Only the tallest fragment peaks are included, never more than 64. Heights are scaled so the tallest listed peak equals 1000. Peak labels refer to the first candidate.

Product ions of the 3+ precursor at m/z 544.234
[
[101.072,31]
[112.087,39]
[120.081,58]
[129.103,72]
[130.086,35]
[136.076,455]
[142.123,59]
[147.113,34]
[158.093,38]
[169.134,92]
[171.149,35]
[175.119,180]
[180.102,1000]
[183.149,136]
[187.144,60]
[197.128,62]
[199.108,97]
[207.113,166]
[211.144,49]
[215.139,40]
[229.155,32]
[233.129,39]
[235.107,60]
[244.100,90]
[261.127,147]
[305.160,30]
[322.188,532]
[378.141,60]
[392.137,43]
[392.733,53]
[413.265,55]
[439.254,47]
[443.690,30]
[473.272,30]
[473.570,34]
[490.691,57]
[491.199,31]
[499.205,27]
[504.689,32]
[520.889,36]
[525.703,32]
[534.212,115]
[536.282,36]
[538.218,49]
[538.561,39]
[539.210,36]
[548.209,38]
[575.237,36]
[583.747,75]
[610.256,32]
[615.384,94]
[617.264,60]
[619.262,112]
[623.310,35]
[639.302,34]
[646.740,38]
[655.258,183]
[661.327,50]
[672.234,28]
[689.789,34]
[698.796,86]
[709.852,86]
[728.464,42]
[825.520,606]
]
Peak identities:
- y1 +R, 175.12
- y2 +F, 322.19
- y4 +VD, 536.28
- y5 +S, 623.31
- y10++, 617.26
- y11++ +Y, 698.80
- b2 +AY, 235.11
- y1-NH3, 158.09
- y2-NH3, 305.16
- y8-H2O++, 499.21
- y11-H2O++, 689.79
- a2, 207.11
- precursor-NH3+++, 538.56
- Imm-Q, 101.07
- Imm-R-NH3, 112.09
- Imm-F, 120.08
- Imm-Y, 136.08
Rank 1: AYYFAEPQSVDFR plus a potassium ion in place of a proton (+37.956 Da), site not determined
ID confidence: 90%
Neutral mass: 1629.680 Da

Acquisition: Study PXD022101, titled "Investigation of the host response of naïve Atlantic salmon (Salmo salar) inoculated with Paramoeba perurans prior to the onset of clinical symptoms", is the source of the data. The biological material was derived from Salmo salar. Sample conditions: material: blood serum. Digested with trypsin. Fragmentation by HCD; spectra measured on Q Exactive.